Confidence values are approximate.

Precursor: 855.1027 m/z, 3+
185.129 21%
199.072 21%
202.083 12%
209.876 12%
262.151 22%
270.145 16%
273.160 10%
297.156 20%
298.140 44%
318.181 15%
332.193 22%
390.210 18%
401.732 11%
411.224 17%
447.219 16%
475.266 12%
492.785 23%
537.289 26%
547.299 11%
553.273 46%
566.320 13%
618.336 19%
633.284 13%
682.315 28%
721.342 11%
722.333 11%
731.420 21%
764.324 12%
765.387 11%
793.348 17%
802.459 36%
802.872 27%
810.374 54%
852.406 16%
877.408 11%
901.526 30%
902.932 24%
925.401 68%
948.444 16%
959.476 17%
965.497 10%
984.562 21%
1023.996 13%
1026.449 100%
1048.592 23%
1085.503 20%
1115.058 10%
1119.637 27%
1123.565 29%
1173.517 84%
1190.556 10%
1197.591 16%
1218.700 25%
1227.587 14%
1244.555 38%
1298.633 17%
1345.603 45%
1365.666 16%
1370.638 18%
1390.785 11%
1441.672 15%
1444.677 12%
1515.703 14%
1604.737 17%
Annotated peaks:
262.151 y2
390.210 y3
553.273 y4
682.315 y5
810.374 y6
925.401 y7
1026.449 y8
1173.517 y9
1244.555 y10
1345.603 y11
1444.677 y12
1515.703 y13
1123.565 y20^2
318.181 b3
1048.592 b10
1119.637 b11
1218.700 b12
1390.785 b14
793.348 y6-17
1115.058 y20-17^2
185.129 int(AL)
297.156 int(PAQ)
547.299 int(PAQIH)
618.336 int(PAQIHA)
Leading candidate: GLFPAQIHALAVTAFTDQEYQSR (high)
PTMs: none; Mass error: -0.2 ppm; Matched intensity: 52%; Cleavages seen: 13 of 22; Measured neutral mass: 2562.286 Da

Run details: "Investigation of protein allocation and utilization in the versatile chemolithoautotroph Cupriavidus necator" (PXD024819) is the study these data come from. The sample derives from Cupriavidus necator H16. Recorded for this sample: strain: H16 (DSM 428); genome: GCA_000009285.2; material: whole cells; setting: chemostat steady state; medium: minimal medium, ammonium limitation (fructose carbon source); dilution rate: 0.25 per hour. Protease used: trypsin. Data were collected with HCD fragmentation on Q Exactive HF.